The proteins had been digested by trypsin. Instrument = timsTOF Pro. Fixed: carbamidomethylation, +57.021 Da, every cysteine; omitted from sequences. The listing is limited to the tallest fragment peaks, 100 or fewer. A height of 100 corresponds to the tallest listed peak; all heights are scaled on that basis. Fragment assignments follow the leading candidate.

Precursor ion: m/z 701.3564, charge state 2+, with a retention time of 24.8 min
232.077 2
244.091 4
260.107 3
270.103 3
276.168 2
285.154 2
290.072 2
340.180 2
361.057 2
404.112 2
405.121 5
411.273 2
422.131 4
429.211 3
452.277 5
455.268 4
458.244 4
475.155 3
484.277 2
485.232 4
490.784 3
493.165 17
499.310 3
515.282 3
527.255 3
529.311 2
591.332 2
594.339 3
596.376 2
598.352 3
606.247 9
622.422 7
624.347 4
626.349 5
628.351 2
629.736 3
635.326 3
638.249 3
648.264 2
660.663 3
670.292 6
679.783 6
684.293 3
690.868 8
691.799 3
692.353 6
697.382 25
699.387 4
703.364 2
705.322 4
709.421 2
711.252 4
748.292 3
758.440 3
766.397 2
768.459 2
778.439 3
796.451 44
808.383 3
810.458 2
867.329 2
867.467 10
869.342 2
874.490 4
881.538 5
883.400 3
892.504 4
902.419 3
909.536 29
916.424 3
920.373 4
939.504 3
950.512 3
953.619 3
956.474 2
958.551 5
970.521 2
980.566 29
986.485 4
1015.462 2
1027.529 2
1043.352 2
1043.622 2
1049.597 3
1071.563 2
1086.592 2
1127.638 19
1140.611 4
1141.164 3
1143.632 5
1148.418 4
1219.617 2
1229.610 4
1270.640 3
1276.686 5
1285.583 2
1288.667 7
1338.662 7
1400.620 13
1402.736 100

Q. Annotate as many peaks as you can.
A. 422.13 y3; 493.17 y4; 606.25 y5; 705.32 y6; 986.49 y9; 1229.61 y11; 626.35 b6; 697.38 b7; 796.45 b8; 909.54 b9; 455.27 b9²⁺; 980.57 b10; 490.78 b10²⁺; 1140.61 b11; 635.33 b12²⁺; 244.09 y2-H2O; 475.16 y4-H2O; 270.10 b3-H2O; 778.44 b8-H2O; 892.50 b9-NH3; 598.35 a6; 768.46 a8; 881.54 a9; 692.35 precursor-H2O²⁺

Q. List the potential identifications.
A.
1) TADKPLAVIACEN, 0.99